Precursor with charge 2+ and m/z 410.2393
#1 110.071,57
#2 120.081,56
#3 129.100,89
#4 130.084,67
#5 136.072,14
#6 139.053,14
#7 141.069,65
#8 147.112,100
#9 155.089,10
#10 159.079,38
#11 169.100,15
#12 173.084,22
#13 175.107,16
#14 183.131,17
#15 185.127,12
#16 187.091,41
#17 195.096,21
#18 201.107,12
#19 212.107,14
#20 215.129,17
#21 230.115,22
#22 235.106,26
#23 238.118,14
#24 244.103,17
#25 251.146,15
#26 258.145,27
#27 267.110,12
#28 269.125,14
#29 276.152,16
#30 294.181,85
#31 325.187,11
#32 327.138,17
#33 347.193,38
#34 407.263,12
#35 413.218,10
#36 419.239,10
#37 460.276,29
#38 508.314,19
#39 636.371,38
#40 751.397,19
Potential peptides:
1) IQGNLFK - 80%
Measured neutral mass: 818.464 Da
Labelled peaks: 120.081 [immonium F]; 130.084 [y1-NH3]; 147.112 [y1]; 294.181 [y2]; 407.263 [y3]; 413.218 [b4]

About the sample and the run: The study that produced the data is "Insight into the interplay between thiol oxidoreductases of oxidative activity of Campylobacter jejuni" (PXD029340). Sampled organism(s): Campylobacter jejuni subsp. jejuni 81116. The peptides result from digestion with trypsin. Source instrument: Q Exactive.